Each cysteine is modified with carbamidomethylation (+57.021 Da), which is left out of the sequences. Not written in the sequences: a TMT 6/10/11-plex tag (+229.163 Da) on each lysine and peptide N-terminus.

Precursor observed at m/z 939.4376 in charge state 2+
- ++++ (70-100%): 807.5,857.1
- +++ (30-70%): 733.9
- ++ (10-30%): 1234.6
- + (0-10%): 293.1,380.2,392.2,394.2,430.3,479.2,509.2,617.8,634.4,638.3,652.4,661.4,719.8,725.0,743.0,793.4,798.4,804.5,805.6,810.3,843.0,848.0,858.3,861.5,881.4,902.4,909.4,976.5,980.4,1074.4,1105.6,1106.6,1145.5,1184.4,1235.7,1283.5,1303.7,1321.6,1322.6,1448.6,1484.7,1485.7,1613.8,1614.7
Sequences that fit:
* TVGM[Oxidation]VAGDEESYEVF - 0.99
Modified residues: oxidation on M4 | Chemical formula: C79[13C]4H125N16[15N]O30S | Calculated mass: 1876.8604 Da | Precursor mass error: +0.2 ppm | Bonds covered: 11 of 14 | From protein: Creatine kinase S-type, mitochondrial (Ckmt2, Q6P8J7) | Position in protein: 105-119 | Taxon: Mus musculus | Residues the ladder does not order: T1-V2, G3-M4, V14-F15
Annotated peaks:
1234.6: b10
1321.6: b11
804.5: b6
1613.8: b13
1484.7: b12
1105.6: b9
976.5: b8
1303.7: b11-H2O
1235.7: b10 isotope
430.3: b2
1485.7: b12 isotope
1145.5: y10
634.4: b4
1322.6: b11 isotope
1614.7: b13 isotope
1074.4: y9
861.5: b7
394.2: y3
805.6: b6 isotope
1106.6: b9 isotope

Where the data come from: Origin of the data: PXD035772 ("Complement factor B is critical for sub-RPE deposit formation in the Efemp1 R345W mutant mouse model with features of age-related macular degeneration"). The sample was sourced from Mus musculus. Protease used: trypsin. Instrument and fragmentation method: Orbitrap Fusion Lumos, CID. Expect fragment mass errors of up to 0.5 m/z.